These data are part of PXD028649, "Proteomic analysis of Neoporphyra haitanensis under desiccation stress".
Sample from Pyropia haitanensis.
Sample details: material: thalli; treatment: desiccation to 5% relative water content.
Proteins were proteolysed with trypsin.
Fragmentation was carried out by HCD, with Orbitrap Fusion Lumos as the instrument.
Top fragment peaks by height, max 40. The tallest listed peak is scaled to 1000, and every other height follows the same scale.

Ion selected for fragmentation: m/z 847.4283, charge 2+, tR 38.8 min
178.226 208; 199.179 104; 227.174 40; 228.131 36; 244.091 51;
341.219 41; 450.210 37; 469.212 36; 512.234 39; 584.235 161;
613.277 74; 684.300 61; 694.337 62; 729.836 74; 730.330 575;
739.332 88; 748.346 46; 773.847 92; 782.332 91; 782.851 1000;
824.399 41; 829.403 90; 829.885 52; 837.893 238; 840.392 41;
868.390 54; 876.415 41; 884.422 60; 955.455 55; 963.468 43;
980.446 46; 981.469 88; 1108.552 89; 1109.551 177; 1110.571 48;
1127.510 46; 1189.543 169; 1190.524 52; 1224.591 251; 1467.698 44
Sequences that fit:
1. IINEPTAASLAYGMDK, 0.99
Calculated monoisotopic mass: 1692.8393 Da
Share of listed intensity explained: 20%
Backbone bonds with an ion: 8 of 15
Fragment annotation: 1224.591 y12; 1109.551 y11-H2O; 199.179 a2; 613.277 y5; 684.300 y6; 884.422 y8; 955.455 y9; 1467.698 y14; 341.219 b3; 227.174 b2; 450.210 y4